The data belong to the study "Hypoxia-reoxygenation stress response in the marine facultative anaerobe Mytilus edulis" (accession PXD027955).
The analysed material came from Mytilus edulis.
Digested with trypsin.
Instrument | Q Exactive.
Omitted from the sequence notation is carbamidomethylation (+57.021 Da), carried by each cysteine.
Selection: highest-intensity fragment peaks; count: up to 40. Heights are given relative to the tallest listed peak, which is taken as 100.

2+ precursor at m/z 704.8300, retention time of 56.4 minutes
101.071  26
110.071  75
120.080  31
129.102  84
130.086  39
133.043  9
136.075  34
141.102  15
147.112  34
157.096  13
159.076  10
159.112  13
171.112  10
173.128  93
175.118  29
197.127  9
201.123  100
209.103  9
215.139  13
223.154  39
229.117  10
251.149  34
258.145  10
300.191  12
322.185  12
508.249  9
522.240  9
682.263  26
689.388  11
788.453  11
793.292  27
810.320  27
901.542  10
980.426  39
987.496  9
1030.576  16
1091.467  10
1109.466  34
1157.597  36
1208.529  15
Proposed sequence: SLVEGIQCNTCK (almost certain)
Monoisotopic mass: 1407.6486 Da
Precursor error: -2.3 ppm
Share of listed intensity explained: 57%
Cleavages seen: 6 of 11
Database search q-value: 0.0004
From protein: USH2A (MEDL_51165, A0A8S3U5W1)
Position in protein: 446-457
Organism: Mytilus edulis
Residues the ladder does not order: S1-L2, G5-I6, C8-C11
Annotation:
201.123 → b2
173.128 → a2
129.102 → y1-H2O
980.426 → y8
130.086 → y1-NH3
147.112 → y1
1109.466 → y9
810.320 → y6
793.292 → y6-NH3
101.071 → imm(Q)
682.263 → y5
1208.529 → y10
300.191 → b3
1091.467 → y9-H2O
229.117 → int. VE
171.112 → int. GI
133.043 → imm(C(cam))